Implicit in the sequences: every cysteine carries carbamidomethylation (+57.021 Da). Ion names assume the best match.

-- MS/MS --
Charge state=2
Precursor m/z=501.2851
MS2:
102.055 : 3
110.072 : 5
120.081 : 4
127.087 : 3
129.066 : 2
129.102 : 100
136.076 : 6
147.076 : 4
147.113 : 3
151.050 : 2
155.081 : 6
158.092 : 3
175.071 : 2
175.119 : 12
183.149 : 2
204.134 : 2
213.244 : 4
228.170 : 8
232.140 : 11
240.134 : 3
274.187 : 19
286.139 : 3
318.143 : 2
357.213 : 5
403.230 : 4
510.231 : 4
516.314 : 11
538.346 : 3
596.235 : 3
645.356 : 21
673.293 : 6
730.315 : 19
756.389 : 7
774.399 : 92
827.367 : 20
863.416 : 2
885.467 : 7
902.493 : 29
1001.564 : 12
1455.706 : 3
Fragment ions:
* 175.119 = y1+ +R
* 274.187 = y2+ +V
* 403.230 = y3+ +E
* 516.314 = y4+ +I
* 645.356 = y5+ +E
* 774.399 = y6+ +E
* 902.493 = y7+ +K
* 228.170 = b2+ +VK
* 357.213 = b3+ +E
* 158.092 = y1-NH3+
* 756.389 = y6-H2O+
* 885.467 = y7-NH3+
* 1001.564 = parent+
* 102.055 = imm. E
Plausible peptides: {"VKEEIEVR": "99%"}
Elemental formula: C43H76N12O15
Calculated monoisotopic mass: 1000.5553 Da
Bond coverage: 7 of 7
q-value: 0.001

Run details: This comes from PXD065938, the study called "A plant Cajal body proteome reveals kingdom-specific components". The sample comes from Nicotiana benthamiana. Protease: trypsin. The peak lists were processed by MaxQuant, which moves fragments of known charge to their 1+ m/z.